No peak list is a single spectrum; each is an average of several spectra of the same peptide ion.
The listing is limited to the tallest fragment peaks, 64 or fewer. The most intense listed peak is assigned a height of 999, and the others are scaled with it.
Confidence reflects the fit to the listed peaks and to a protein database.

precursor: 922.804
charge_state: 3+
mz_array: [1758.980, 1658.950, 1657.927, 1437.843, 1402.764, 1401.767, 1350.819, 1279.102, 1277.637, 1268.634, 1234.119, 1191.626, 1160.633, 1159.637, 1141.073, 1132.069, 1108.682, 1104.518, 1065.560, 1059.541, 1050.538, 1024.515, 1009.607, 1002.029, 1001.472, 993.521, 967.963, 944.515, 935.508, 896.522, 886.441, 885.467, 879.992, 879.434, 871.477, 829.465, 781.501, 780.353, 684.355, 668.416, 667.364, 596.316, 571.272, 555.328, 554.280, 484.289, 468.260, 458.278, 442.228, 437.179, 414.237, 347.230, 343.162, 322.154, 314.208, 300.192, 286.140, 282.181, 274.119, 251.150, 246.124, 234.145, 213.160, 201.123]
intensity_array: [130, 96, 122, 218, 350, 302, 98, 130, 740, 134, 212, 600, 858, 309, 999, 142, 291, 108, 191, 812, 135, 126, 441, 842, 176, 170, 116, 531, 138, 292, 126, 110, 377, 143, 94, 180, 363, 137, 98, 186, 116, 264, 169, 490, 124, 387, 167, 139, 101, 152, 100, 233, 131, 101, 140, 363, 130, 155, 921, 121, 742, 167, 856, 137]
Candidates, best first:
  LVSWYDN[+0.9840]ETGYSNKVLDLIAHISK (0.99)
Modifications: deamidation on N7 | Elemental formula: C126H192N30O40 | Bonds covered: 19 of 23 | Protein's organism: Escherichia coli | Residues whose order the peaks leave open: L1-V2, G10-Y11, N13-K14, S23-K24
Ion assignments:
ion	m/z
y20++	1141.073
int(SW)	274.119
b2	213.160
y18++	1002.029
y19++	1059.541
int(SW-CO)	246.124
y22++	1277.637
y17++	944.515
y5	555.328
y9	1009.607
y4	484.289
y16++	879.992
b3	300.192
y7	781.501
y8	896.522
y10	1108.682
y3	347.230
y13	1437.843
y21++	1234.119
y6	668.416
y15++	829.465
y18-NH3++	993.521
b4-H2O	468.260
y2	234.145
b3-H2O	282.181
int(SWY)	437.179
y20-H2O++	1132.069
y17-H2O++	935.508
int(IS)	201.123
y19-H2O++	1050.538
y22-H2O++	1268.634
y16	1758.980
y15	1657.927
int(HI)	251.150
y12	1350.819
y15 M+1	1658.950
y16-NH3++	871.477

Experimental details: In terms of species, the sample is from Escherichia coli. Method used for fragmentation: HCD.